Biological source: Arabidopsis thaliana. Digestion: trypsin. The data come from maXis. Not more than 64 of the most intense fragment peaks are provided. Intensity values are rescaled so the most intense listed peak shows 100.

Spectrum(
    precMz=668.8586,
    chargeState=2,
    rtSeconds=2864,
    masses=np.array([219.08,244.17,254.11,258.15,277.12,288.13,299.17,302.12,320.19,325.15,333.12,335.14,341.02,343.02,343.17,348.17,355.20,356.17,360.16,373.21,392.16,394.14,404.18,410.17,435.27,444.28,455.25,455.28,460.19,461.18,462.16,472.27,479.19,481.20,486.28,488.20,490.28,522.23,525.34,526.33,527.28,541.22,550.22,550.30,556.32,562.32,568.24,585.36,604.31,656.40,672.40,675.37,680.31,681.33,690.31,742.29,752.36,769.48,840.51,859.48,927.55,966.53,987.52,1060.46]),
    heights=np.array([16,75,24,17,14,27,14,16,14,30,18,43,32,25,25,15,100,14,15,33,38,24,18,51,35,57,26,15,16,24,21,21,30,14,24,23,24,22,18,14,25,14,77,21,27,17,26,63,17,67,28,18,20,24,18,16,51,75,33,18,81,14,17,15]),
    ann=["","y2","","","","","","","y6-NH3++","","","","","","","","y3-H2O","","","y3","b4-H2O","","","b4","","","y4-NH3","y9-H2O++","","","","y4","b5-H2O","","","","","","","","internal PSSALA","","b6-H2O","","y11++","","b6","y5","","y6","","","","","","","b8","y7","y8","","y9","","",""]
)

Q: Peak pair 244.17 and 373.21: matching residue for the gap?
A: Peak-to-peak difference 129.04; matches glutamate (E), residue mass 129.04.

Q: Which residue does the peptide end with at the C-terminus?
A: Lysine, K.

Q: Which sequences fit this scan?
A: (pyro)-QNPSSALALVEPK, probability 99%

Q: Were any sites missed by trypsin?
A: The peptide contains none.

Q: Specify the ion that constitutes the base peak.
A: Ion: y3-H2O. m/z: 355.20. Corresponds to the last 3 residues (EPK), charge 1+ after loss of water.